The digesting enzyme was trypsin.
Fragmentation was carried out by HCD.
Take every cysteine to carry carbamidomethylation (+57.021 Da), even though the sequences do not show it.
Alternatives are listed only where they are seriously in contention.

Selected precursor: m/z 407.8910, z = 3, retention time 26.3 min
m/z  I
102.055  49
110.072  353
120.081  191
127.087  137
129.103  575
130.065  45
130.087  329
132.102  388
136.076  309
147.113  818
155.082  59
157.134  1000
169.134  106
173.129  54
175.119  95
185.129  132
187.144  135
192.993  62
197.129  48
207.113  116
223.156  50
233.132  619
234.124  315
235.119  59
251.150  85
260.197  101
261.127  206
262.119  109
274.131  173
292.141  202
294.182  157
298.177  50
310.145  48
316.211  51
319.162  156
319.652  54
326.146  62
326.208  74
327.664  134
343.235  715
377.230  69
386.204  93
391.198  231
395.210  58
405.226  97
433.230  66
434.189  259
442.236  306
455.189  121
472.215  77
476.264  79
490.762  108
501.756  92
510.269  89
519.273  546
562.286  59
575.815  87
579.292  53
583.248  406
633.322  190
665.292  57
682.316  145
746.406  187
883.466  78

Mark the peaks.
110.072 imm H | 127.087 internal GP-CO | 129.103 y1-H2O | 130.087 y1-NH3 | 147.113 y1 | 155.082 internal GP | 157.134 a2 | 185.129 b2 | 223.156 internal HL-CO | 235.119 internal PH | 251.150 internal HL | 292.141 internal GPH | 319.162 y3 | 405.226 internal IGPH | 433.230 y8-H2O 2+ | 434.189 y4 | 442.236 y8 2+ | 476.264 b5 | 490.762 y9 2+ | 510.269 y10-H2O 2+ | 519.273 y10 2+ | 562.286 y5 | 575.815 y11 2+ | 633.322 y6 | 746.406 y7 | 883.466 y8

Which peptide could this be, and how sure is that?
AIGPHLAKDGDK (prob. 99%)

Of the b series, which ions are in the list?
b2 and b5.

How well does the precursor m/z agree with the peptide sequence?
Theory gives m/z 407.8911; the error is then -0.1 ppm.

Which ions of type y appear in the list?
y1, y3, y4, y5, y6, y7, y8, y9, y10 and y11.

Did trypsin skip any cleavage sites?
Yes: after K8 (1 in all).